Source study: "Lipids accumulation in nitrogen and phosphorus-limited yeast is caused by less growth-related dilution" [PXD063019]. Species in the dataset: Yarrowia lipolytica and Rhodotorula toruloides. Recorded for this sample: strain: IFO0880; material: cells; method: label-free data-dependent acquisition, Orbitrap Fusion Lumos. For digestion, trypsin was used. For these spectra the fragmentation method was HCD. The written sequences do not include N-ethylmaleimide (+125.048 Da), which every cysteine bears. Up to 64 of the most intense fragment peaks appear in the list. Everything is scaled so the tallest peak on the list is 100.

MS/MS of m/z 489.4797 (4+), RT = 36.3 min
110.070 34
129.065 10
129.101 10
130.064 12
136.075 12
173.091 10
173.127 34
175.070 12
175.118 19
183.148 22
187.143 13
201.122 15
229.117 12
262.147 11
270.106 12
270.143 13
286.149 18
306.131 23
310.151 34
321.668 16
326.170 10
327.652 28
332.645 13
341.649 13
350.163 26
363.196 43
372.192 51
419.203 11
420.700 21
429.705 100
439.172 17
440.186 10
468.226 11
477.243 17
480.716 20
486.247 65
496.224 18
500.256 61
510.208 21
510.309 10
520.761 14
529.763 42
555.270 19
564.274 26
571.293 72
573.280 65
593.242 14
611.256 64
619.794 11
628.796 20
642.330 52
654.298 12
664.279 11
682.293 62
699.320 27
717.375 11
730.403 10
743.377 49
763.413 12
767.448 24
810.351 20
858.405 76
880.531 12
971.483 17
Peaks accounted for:
175.12 y1
262.15 y2
363.20 y3
500.26 y4
571.29 y5
286.15 y5^2
642.33 y6
321.67 y6^2
743.38 y7
372.19 y7^2
858.41 y8
429.71 y8^2
971.48 y9
486.25 y9^2
529.76 y10^2
573.28 y11^2
173.09 b2
310.15 b3
496.22 b4
611.26 b5
306.13 b5^2
682.29 b6
341.65 b6^2
810.35 b7
420.70 y8-H2O^2
477.24 y9-H2O^2
520.76 y10-H2O^2
564.27 y11-H2O^2
628.80 y12-NH3^2
593.24 b5-H2O
664.28 b6-H2O
332.65 b6-H2O^2
440.19 b8-H2O^2
654.30 a6
173.13 int(SL-CO)
175.07 int(SS)
201.12 int(SL)
229.12 int(LD)
439.17 int(HWD)
510.21 int(AHWD)
110.07 imm. H
Top hit: TAHWDAQSSLDTAAHTSR - 99%
Chemical formula: C81H123N27O30
Mass error: -1.6 ppm
Matched intensity: 79%
Cleavages seen: 16 of 17
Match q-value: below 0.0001
Protein: BY PROTMAP: gi|472585002|gb|EMS22577.1| sterol 24-C-methyltransferase [Rhodosporidium toruloides NP11] gi|647400861|emb|CDR46685.1| RHTO0S13e00188g1_1 [Rhodosporidium toruloides] (FGENESH: predicted gene_3.271, A0A0K3C8B6)
Protein positions: 29-46
Species: Rhodotorula toruloides
Specificity: one end was not made by the enzyme
Order not shown by the fragments: T1-A2